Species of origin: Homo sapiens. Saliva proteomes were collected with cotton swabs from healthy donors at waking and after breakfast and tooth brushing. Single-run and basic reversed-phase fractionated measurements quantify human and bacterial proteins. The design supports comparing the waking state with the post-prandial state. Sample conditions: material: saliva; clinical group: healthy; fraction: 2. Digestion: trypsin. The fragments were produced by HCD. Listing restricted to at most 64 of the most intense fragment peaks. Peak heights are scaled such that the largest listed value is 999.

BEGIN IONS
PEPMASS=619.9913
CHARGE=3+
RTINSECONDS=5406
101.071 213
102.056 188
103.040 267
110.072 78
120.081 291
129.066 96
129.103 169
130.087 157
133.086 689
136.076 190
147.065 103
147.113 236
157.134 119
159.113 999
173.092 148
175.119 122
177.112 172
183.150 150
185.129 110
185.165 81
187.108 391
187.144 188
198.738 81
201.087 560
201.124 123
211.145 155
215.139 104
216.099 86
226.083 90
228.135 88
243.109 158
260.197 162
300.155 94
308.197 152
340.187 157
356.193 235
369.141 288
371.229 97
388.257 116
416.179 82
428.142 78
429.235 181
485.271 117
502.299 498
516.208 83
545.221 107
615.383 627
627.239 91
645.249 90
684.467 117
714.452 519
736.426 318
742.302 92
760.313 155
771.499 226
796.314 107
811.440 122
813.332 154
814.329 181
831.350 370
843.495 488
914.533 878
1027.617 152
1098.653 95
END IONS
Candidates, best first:
#1 SVQN(deam)DSQAIAEVLNQLK: low, 60%
#2 SVQ(deam)NDSQAIAEVLNQLK: low, 40%
Positional isomers that this scan does not fully resolve.
Species: Homo sapiens
Peak assignments for the first candidate: Q immonium = 101.071 | E immonium = 102.056 | y1-18 = 129.103 | y1-17 = 130.087 | y1 = 147.113 | internal AI-28 = 157.134 | a2 = 159.113 | internal AE-28 = 173.092 | internal AI = 185.129 | b2 = 187.108 | internal AE = 201.087 | internal SQ = 216.099 | internal VQ = 228.135 | internal NQ = 243.109 | y2 = 260.197 | internal AEV = 300.155 | y5^2+ = 308.197 | internal LNQ = 356.193 | y3-17 = 371.229 | y3 = 388.257 | y4-17 = 485.271 | y4 = 502.299 | b5 = 545.221 | y5 = 615.383 | y6 = 714.452 | b7-18 = 742.302 | b7 = 760.313 | b8-18 = 813.332 | b8-17 = 814.329 | b8 = 831.350 | y7 = 843.495 | y8 = 914.533 | y9 = 1027.617 | y10 = 1098.653